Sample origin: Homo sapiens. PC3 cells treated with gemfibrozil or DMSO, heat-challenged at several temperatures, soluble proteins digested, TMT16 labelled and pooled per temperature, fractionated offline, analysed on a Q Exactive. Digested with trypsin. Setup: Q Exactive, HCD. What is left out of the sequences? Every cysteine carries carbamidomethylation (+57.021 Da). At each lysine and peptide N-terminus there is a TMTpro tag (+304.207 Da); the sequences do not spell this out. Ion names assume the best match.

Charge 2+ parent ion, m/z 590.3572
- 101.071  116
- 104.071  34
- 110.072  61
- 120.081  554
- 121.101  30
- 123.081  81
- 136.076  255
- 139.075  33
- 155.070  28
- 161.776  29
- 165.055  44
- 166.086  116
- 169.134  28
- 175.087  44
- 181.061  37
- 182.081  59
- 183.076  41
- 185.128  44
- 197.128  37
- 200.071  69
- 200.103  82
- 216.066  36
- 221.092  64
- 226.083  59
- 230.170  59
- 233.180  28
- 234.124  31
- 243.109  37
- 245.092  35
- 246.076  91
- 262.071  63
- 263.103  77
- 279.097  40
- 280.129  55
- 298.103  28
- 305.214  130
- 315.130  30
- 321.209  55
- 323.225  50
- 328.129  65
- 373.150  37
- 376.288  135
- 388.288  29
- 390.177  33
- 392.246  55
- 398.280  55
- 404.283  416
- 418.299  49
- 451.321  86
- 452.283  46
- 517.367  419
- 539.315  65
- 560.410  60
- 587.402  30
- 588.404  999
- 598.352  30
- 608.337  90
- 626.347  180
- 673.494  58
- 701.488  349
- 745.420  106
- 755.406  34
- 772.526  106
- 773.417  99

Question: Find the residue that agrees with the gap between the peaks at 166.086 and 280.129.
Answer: The peaks are 114.043 apart, matching asparagine (N) with residue mass 114.043.

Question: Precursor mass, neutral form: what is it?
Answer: The m/z less the proton mass (1.00728), all multiplied by 2, is 1178.700 Da.

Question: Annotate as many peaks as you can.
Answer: y1 at 166.086 | y2 at 280.129 | b1 at 404.283 | b2 at 517.367 | b3 at 588.404 | b4 at 701.488 | b5 at 772.526 | y2-NH3 at 263.103 | y3-H2O at 390.177 | a1 at 376.288 | a3 at 560.410 | a4 at 673.494 | internal LA at 185.128 | internal AQ at 200.103 | internal QN at 243.109 | immonium Q at 101.071 | immonium F at 120.081 | tag ion at 305.214

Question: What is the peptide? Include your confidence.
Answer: VLAIAQNF
Conf.: 99%
Next best: none in contention

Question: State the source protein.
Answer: Large ribosomal subunit protein uL14m (MRPL14, Q6P1L8), residues 137 to 144.

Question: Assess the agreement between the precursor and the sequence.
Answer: From the calculated m/z, 590.3565, an error of +1.2 ppm follows.

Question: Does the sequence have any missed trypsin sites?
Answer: Zero.

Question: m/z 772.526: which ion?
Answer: The peak at m/z 772.526 comes from b5, that is, the first 5 residues (VLAIA), charge 1+.